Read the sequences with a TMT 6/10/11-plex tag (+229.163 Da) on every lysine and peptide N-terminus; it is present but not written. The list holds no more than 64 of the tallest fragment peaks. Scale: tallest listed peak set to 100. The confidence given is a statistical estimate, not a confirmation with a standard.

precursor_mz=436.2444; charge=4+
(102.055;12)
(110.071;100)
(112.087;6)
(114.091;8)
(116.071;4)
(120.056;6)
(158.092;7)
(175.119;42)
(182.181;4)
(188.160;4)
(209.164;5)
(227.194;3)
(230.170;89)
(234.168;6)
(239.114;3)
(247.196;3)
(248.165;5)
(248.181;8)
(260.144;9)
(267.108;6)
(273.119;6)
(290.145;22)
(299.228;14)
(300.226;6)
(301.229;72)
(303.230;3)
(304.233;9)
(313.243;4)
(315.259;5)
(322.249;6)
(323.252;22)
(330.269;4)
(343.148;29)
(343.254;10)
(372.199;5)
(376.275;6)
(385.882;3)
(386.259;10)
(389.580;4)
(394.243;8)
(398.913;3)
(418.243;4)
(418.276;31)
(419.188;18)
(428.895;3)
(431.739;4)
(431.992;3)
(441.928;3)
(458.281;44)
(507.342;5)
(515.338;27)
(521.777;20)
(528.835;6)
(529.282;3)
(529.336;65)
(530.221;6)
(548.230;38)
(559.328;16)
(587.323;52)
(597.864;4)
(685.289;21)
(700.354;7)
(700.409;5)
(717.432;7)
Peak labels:
imm. E: 102.055
imm. H: 110.071
imm. R-NH3: 112.087
y1-NH3: 158.092
y1: 175.119
tag ion: 230.170
int(HE-CO): 239.114
int(HE): 267.108
y2-NH3: 273.119
y2: 290.145
a1: 315.259
y5^2+: 343.148
b1: 343.254
y7^3+: 385.882
b6^3+: 398.913
y3: 419.188
y8^3+: 428.895
parent-H2O^4+: 431.739
parent-H2O^4+ iso1: 431.992
b7^3+: 441.928
b2: 458.281
y6^2+: 521.777
b5^2+: 529.336
y4-H2O: 530.221
y4: 548.230
a3: 559.328
b3: 587.323
b6^2+: 597.864
y5: 685.289
y9^2+: 700.354
b4: 700.409
Leading candidate: IDEIKHEEDR
Estimated confidence: 0.99
Monoisotopic mass: 1740.9412 Da
Precursor mass error: +4.2 ppm
Protein: Dynamin N-terminal domain-containing protein (PF3D7_0821000, Q8IB44)
Protein positions: 273-282
Protein's organism: Plasmodium falciparum
Neutral mass: 1740.948 Da
Residues whose order the peaks leave open: none

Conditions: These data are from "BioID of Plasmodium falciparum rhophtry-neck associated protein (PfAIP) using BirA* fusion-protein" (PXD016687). The sample comes from Plasmodium falciparum. Sample details: material: schizont-infected erythrocytes; genotype: PfAIP-2xFKBP-GFP with mCherry-FRB-BirA* ligase; extract: streptavidin enrichment of biotinylated proteins; method: TMT labelling, nanoLC-MS/MS Q Exactive Plus, positive DDA; mixed samples: rapalog-treated and untreated. Enzymatic digestion was performed using trypsin.